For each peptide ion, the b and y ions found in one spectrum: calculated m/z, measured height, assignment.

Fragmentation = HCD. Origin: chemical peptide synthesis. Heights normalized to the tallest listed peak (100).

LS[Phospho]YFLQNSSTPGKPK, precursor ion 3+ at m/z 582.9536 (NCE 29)
147.113/3.0 y1|244.166/30.0 y2|263.671/24.0 y5++|281.090/7.0 b2|314.195/6.0 y6++|372.261/3.0 y3|401.227/4.0 y8++|429.282/6.0 y4|
444.153/2.0 b3|458.248/5.0 y9++|522.278/8.0 y10++|526.335/100.0 y5|578.820/12.0 y11++|591.221/9.0 b4|627.382/24.0 y6|652.354/9.0 y12++|
704.305/3.0 b5|714.414/34.0 y7|733.886/8.0 y13++|801.446/16.0 y8|817.385/4.0 y14++|832.364/3.0 b6|915.489/23.0 y9|1043.548/7.0 y10|
1156.632/4.0 y11

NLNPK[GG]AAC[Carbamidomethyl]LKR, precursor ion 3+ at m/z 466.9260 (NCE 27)
175.119/4.0 y1|228.134/19.0 b2|303.214/1.0 y2|342.177/5.0 b3|359.705/2.0 y6++|416.298/2.0 y3|480.774/6.0 y7++|529.300/100.0 y8++|
576.329/4.0 y4|586.322/64.0 y9++|642.864/5.0 y10++|647.366/6.0 y5|718.403/12.0 y6|960.541/3.0 y7

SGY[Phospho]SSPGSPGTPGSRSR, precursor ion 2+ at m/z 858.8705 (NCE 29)
175.119/6.0 y1|262.151/5.0 y2|388.090/6.0 b3|418.252/2.0 y3|457.744/18.0 y9++|475.122/2.0 b4|501.260/6.0 y10++|505.284/2.0 y4|
529.771/2.0 y11++|562.154/8.0 b5|562.306/2.0 y5|578.297/100.0 y12++|621.813/20.0 y13++|659.358/49.0 y6|665.329/13.0 y14++|716.229/4.0 b7|
760.406/4.0 y7|786.844/5.0 y15++|803.261/19.0 b8|815.354/3.0 y16++|817.427/5.0 y8|914.480/52.0 y9|957.335/2.0 b10|1001.512/4.0 y10|
1455.590/3.0 b15

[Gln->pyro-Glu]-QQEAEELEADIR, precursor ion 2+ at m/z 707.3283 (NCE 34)
175.119/48.0 y1|240.098/77.0 b2|288.203/100.0 y2|369.140/68.0 b3|403.230/10.0 y3|440.178/40.0 b4|474.267/33.0 y4|569.220/12.0 b5|
603.310/45.0 y5|716.394/41.0 y6|845.436/52.0 y7|974.479/36.0 y8|1045.516/21.0 y9

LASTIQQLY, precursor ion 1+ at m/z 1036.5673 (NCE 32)
182.081/45.5 y1|185.128/43.2 b2|272.160/27.3 b3|295.165/59.1 y2|373.208/100.0 b4|486.292/75.0 b5|551.282/22.7 y4|614.351/50.0 b6|
742.409/93.2 b7|855.493/34.1 b8

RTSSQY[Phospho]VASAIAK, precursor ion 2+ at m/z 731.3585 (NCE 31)
147.113/49.0 y1|218.150/100.0 y2|258.156/12.0 b2|331.234/28.0 y3|345.188/7.0 b3|402.158/22.0 b6++|402.271/16.0 y4|432.220/5.0 b4|
451.692/32.0 b7++|487.211/37.0 b8++|489.303/15.0 y5|530.727/27.0 b9++|560.279/4.0 b5|566.245/7.0 b10++|622.787/5.0 b11++|658.306/3.0 b12++|
659.409/4.0 y7|803.308/28.0 b6|902.377/21.0 b7|973.414/23.0 b8|1060.446/12.0 b9|1117.529/5.0 y10|1131.483/74.0 b10|1204.561/6.0 y11|
1244.567/66.0 b11|1305.609/3.0 y12|1315.604/36.0 b12

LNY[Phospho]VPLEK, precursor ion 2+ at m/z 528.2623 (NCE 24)
147.113/14.0 y1|228.134/46.0 b2|276.155/13.0 y2|389.239/4.0 y3|471.164/49.0 b3|471.720/51.0 y7++|486.292/95.0 y4|570.232/34.0 b4|
585.361/40.0 y5|667.285/4.0 b5|780.369/5.0 b6|828.390/100.0 y6|909.412/6.0 b7|942.433/82.0 y7

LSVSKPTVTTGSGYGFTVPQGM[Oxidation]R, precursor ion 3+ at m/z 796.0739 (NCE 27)
175.119/2.5 y1|201.123/7.6 b2|300.192/2.5 b3|302.647/24.0 y5++|352.181/3.8 y6++|379.176/3.8 y3|387.224/3.8 b4|476.239/1.3 y8++|
507.234/2.5 y4|515.319/3.8 b5|579.822/2.5 b12++|586.282/2.5 y10++|604.287/100.0 y5|608.333/2.5 b13++|689.864/5.1 b14++|703.356/17.7 y6|
718.375/7.6 b15++|787.867/11.4 y15++|804.403/31.6 y7|812.488/7.6 b8|842.433/3.8 b17++|891.967/1.3 b18++|913.535/3.8 b9|951.472/11.4 y8|
1008.493/29.1 y9|1014.583/3.8 b10|1071.604/2.5 b11|1106.551/2.5 b22++|1158.636/5.1 b12|1171.556/3.8 y10|1215.658/8.9 b13|1228.578/5.1 y11|
1378.721/2.5 b14|1435.743/3.8 b15

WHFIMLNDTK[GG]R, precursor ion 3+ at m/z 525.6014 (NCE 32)
175.119/20.0 y1|317.169/6.0 y4++|324.146/63.0 b2|374.191/7.0 y5++|417.257/21.0 y2|430.733/2.0 y6++|471.214/56.0 b3|518.305/53.0 y3|
529.250/11.0 b8++|584.298/67.0 b4|633.331/76.0 y4|694.859/3.0 y10++|715.338/76.0 b5|747.374/100.0 y5|828.423/20.0 b6|860.458/26.0 y6|
991.499/10.0 y7|1104.583/2.0 y8

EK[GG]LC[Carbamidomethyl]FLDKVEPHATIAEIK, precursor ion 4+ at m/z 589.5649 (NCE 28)
147.113/26.0 y1|243.140/3.0 b3++|260.197/69.0 y2|372.188/7.0 b2|389.239/3.0 y3|441.756/9.0 y8++|445.926/5.0 y12+++|453.231/2.0 b6++|
460.277/9.0 y4|484.268/7.0 y13+++|485.272/4.0 b3|490.282/100.0 y9++|521.963/6.0 y14+++|537.605/11.0 b12+++|554.803/3.0 y10++|573.361/9.0 y5|
594.966/3.0 b14+++|604.338/13.0 y11++|624.326/29.0 b9++|656.340/10.0 b16+++|662.024/49.0 y17+++|668.385/10.0 y12++|674.408/28.0 y6|688.848/13.0 b10++|
699.354/14.0 b17+++|725.899/28.0 y13++|737.374/4.0 b11++|742.737/12.0 y18+++|745.445/47.0 y7|782.441/10.0 y14++|792.371/6.0 b5|855.975/9.0 y15++|
882.504/6.0 y8|979.557/10.0 y9|984.006/4.0 b16++|992.532/5.0 y17++|1048.528/7.0 b17++

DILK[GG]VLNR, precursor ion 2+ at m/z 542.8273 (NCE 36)
175.119/24.0 y1|229.118/47.0 b2|289.162/27.0 y2|372.230/8.0 y5++|402.246/44.0 y3|428.772/15.0 y6++|501.314/100.0 y4|743.452/97.0 y5|
856.536/79.0 y6